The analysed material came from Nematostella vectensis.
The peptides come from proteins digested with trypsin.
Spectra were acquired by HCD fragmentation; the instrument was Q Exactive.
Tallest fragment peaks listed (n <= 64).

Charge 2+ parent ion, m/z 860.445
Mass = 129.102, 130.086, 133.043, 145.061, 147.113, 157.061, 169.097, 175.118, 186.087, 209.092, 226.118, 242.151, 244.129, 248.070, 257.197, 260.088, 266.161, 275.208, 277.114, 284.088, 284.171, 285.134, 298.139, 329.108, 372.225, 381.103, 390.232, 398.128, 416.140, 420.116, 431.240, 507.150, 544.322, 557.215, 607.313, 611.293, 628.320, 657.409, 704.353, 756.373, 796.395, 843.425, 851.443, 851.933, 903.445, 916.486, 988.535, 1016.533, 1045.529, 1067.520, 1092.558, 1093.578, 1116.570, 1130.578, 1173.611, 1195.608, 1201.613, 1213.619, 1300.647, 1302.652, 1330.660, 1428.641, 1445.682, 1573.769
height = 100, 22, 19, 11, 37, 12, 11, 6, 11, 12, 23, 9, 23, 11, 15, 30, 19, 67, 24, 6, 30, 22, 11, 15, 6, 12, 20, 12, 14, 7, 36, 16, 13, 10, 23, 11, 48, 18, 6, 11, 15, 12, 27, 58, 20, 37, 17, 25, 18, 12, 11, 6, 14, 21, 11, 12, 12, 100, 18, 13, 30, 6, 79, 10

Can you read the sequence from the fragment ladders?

The neutral mass of the precursor (m/z 860.445, 2+) is 1718.875 Da.

y ions: C-terminus first, starting mass water plus a proton (19.018):
y1 147.113: +128.095 = K
y2 275.208: +128.095 = K
y3 390.232: +115.024 = D
y 704.353: +314.121 = possibly Q + W (order not shown)
y 1092.558: +388.205 = residues not identified by this step
The whole peptide (MH+) lies 627.32 above the last y ion, matching residues not identified by this step

Start at 1.007 (a proton) and follow the b series from the N-terminus:
b 628.320: +627.313 = residues not identified by this step
b 756.373: +128.053 = Q
b 903.445: +147.072 = F
b 1016.533: +113.088 = L/I
b 1130.578: +114.045 = N
b 1201.613: +71.035 = A
b 1330.660: +129.047 = E
b 1445.682: +115.022 = D
b 1573.769: +128.087 = K
Taking water and the last b ion from MH+ leaves 128.10 = K

So far the sequence reads (627.313 Da)QFLNAEDKK, with masses in place of the unread parts. Each L may be isoleucine.

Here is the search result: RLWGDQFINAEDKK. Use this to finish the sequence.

RLWGD accounts for the 627.313 gap (calc. 627.313).
The whole peptide comes to 1718.874 Da, against 1718.875 measured.

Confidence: 99%
Marked peaks:
- 129.10: y1-H2O
- 130.09: y1-NH3
- 147.11: y1
- 257.20: y2-H2O
- 275.21: y2
- 372.23: y3-H2O
- 390.23: y3
- 611.29: b5-NH3
- 628.32: b5
- 704.35: y6
- 756.37: b6
- 851.44: p-H2O^2
- 851.93: p-NH3^2
- 903.45: b7
- 988.54: a8
- 1016.53: b8
- 1092.56: y9
- 1130.58: b9
- 1173.61: a10
- 1201.61: b10
- 1302.65: a11
- 1330.66: b11
- 1428.64: b12-NH3
- 1445.68: b12
- 1573.77: b13